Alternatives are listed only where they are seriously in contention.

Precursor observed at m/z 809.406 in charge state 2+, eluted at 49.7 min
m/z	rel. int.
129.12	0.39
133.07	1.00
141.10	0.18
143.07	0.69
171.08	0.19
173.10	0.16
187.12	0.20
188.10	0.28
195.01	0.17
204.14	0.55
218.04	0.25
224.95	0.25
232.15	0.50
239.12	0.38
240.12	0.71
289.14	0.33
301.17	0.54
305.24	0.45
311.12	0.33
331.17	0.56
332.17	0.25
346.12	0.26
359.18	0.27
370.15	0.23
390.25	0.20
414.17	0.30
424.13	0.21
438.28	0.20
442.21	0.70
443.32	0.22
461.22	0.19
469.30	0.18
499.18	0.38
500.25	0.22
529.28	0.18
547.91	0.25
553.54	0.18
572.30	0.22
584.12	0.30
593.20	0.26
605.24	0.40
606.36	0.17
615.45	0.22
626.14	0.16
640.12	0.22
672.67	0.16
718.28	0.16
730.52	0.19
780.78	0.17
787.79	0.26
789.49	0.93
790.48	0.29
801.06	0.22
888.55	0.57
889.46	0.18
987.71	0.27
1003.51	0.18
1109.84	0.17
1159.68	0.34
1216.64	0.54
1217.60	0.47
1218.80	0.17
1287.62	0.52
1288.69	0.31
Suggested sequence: GLC[Carbamidomethyl]AGGDVVALYHSAK
Confidence: very high
Also possible: n/a
Mods: carbamidomethylation on C3; Intensity explained: 42%; Backbone bonds with an ion: 12 of 15; Protein: 3-hydroxyisobutyryl-CoA hydrolase (echA9, I7GDU3); Location: 62-77; Organism: Mycolicibacterium smegmatis; Precursor neutral mass: 1616.797 Da; Order not shown by the fragments: G1-L2, G6-D7, A15-K16
Peak labels: 129.12: y1-18, 143.07: a2, 171.08: b2, 218.04: y2, 305.24: y3, 331.17: b3, 442.21: y4, 443.32: y4 13C, 605.24: y5, 606.36: y5 13C, 718.28: y6, 789.49: y7, 790.48: y7 13C, 888.55: y8, 889.46: y8 13C, 987.71: y9, 1159.68: y11, 1216.64: y12, 1217.60: y12 13C, 1287.62: y13, 1288.69: y13 13C

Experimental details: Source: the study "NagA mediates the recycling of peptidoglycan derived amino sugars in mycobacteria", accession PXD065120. The sample material stems from Mycolicibacterium smegmatis. Sample conditions: material: whole cells; medium: Middlebrook 7H9; time: mid-exponential phase (OD600 0.8); genotype: nagA deletion mutant. For digestion, trypsin was used. The peptides were measured on Orbitrap Fusion. Fragments were measured at unit resolution, so match them within 0.5 m/z.